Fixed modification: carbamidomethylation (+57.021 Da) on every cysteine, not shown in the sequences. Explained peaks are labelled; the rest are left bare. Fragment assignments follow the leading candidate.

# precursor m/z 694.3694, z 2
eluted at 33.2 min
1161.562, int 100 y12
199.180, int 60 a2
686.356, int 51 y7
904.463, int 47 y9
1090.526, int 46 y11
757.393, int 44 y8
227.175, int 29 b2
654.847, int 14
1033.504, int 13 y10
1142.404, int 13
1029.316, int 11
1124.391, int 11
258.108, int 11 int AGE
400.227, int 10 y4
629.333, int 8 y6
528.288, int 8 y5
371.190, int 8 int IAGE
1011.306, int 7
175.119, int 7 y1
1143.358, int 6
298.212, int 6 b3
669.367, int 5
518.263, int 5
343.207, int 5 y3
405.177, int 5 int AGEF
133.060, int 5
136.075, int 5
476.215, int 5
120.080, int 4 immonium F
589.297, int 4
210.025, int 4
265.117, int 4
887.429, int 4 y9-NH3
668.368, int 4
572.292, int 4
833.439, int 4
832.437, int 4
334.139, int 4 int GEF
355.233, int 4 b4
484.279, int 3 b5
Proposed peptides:
- LIAGEFAGTQGPAR, 0.99
Modifications: none
Precursor mass error: -0.9 ppm
Share of listed intensity explained: 81%
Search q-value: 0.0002
Stretches of unproven order: P12-A13

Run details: Cleaved with trypsin. Fragment spectra were generated by HCD and measured on LTQ Orbitrap Elite.